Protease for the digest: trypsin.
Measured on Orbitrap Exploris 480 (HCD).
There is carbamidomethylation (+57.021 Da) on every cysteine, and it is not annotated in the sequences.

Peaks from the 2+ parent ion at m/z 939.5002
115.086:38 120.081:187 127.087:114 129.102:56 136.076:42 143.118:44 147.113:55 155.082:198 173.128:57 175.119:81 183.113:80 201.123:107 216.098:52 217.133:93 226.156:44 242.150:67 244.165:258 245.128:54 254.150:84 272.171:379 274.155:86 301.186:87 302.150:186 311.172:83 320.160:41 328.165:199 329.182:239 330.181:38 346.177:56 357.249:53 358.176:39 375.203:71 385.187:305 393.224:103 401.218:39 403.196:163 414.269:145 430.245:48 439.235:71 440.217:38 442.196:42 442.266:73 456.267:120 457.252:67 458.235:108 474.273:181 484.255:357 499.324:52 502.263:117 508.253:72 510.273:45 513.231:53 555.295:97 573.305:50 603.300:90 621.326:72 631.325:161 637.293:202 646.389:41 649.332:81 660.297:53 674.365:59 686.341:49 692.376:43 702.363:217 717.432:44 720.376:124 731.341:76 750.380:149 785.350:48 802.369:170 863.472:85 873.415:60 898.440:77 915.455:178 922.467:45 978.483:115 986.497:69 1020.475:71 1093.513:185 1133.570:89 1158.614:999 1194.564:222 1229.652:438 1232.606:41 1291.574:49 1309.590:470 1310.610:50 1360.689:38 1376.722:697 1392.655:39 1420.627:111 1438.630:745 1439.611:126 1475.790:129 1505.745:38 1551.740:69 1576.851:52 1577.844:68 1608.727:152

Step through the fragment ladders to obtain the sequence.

The uncharged mass of the precursor at m/z 939.5002 (2+) is 1876.986 Da.

y-ion series, C-terminus onward, starting at 19.018 (water plus a proton):
y1 147.113: +128.095 = K
y2 244.165: +97.052 = P
y3 357.249: +113.084 = L/I
y5 499.324: +142.075 = possibly A + A
y6 646.389: +147.065 = F
y7 717.432: +71.043 = A
y? 1158.614: +441.182 = unidentified residues
y? 1229.652: +71.038 = A
y? 1376.722: +147.070 = F
y? 1475.790: +99.068 = V
y? 1576.851: +101.061 = T
From: last y ion; to: whole peptide (MH+); difference: 301.14 = unidentified residues

b series from the N-terminal end, starting value H+ (1.007):
b2 155.082: +154.075 = a gap, perhaps G + P
b3 302.150: +147.068 = F
b4 403.196: +101.046 = T
b5 502.263: +99.067 = V
b6 649.332: +147.069 = F
b7 720.376: +71.044 = A
b? 1232.606: +512.230 = unidentified residues

From these steps alone: [gap 154.075]FTVFA[gap 441.182]AF[gap 142.075]LPK. Each L may be isoleucine.

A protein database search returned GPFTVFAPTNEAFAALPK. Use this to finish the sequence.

GP weighs 154.074, for the gap of 154.075.
PTNE weighs 441.186, for the gap of 441.182.
AA weighs 142.074, for the gap of 142.075.
The whole peptide comes to 1876.972 Da, against 1876.986 measured.

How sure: probable
Assignments:
120.081	imm F
127.087	a2
129.102	y1-H2O
147.113	y1
155.082	b2
216.098	internal-TN
217.133	internal-PF-CO
226.156	y2-H2O
244.165	y2
245.128	internal-PF
274.155	a3
302.150	b3
328.165	internal-PFT-H2O
346.177	internal-PFT
357.249	y3
375.203	a4
385.187	b4-H2O
403.196	b4
442.196	internal-PTNE
474.273	a5
484.255	b5-H2O
499.324	y5
502.263	b5
513.231	internal-PTNEA
631.325	b6-H2O
646.389	y6
649.332	b6
660.297	internal-PTNEAF
692.376	a7
702.363	b7-H2O
717.432	y7
720.376	b7
1158.614	y11
1229.652	y12
1232.606	b12
1376.722	y13
1475.790	y14
1576.851	y15
1577.844	y15 isotope
Likely co-fragmented peptide: LSAGIEDTDDLIEDFAR, charge 2, m/z 940.45; its peaks: y1 175.119, b2 201.123, b4 329.182, y3 393.224, b5 442.266, y4 508.253, y5 637.293, y6 750.380, y8 978.483, y9 1093.513, y10 1194.564, y11 1309.590, y12 1438.630